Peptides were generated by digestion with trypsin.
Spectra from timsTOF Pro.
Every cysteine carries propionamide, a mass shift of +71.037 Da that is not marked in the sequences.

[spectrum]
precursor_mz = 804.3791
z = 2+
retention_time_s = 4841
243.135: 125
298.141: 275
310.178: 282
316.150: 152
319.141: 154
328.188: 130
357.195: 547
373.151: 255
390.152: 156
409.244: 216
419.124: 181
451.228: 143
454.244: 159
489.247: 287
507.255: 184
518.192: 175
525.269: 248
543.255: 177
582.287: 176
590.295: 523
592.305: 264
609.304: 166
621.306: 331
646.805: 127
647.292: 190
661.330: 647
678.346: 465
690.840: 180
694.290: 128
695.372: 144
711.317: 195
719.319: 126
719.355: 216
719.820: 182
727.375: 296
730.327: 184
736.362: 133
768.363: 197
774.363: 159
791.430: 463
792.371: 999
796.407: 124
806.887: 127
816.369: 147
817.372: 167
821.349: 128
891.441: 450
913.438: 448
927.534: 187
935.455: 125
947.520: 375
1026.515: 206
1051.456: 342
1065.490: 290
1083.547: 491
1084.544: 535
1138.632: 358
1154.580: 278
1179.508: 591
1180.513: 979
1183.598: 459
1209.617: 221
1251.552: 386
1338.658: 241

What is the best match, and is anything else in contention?
GLWADCVMATGLYH
Confidence: confident

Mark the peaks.
319.14 = y2, 489.25 = y4, 590.30 = y5, 661.33 = y6, 792.37 = y7, 891.44 = y8, 1065.49 = y9, 1180.51 = y10, 1251.55 = y11, 719.32 = y12++, 357.20 = b3, 543.26 = b5, 816.37 = b7, 774.36 = y7-H2O, 373.15 = internal WAD, 719.82 = y12++ 13C